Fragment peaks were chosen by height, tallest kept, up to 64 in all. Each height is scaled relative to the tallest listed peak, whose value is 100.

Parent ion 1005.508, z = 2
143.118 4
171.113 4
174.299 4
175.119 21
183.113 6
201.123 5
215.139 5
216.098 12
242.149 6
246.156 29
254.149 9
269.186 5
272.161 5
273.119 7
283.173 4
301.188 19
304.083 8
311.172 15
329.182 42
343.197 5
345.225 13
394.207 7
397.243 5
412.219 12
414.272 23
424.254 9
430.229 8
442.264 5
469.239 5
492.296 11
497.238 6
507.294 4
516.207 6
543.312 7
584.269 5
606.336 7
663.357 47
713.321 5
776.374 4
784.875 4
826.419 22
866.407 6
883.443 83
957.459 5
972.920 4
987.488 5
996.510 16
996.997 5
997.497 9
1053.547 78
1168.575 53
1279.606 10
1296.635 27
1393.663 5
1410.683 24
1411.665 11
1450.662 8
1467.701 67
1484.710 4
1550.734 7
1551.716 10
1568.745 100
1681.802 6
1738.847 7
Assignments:
y15	1568.745
y8	883.443
y10	1053.547
y14	1467.701
y11	1168.575
y6	663.357
b4	329.182
y2	246.156
y12	1296.635
y13	1410.683
a5	414.272
y7	826.419
y1	175.119
a4	301.188
b4-18	311.172
y3	345.225
int(SAG)	216.098
y4	492.296
y12-17	1279.606
y15-17	1551.716
precursor-17(2+) 13C	997.497
b3-18	254.149
b5-18	424.254
y14-17	1450.662
y17	1738.847
int(TGN)	273.119
y5	606.336
y15-18	1550.734
b6	543.312
b2-18	183.113
int(AGI)	242.149
y8-17	866.407
b3	272.161
int(IT)	215.139
b10	957.459
int(AGIT)	343.197
b2	201.123
b5	442.264
precursor-17(2+)	996.997
int(GI-28)	143.118
int(GI)	171.113
y15(2+)	784.875
Candidate: LSAGITGNQDGLGYGNFVAR (99%)
Elemental formula: C87H136N26O29; Matched intensity: 86%; Cleavages seen: 17 of 19; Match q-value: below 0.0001; Order not fixed by the main ion series: L1-S2, G11-L12

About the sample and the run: Sample source (organism): Maribacter sp. MAR_2009_72. Recorded for this sample: strain: MAR_2009_72 (DSM 29384); material: cells; medium: HaHa_100V with 0.3 g/L casamino acids; treatment: galactose; dose: 2 g/L; time: harvest at OD600 0.25. Protein cleavage by trypsin. The peptide ions were fragmented by HCD; the mass spectrometer was Q Exactive HF.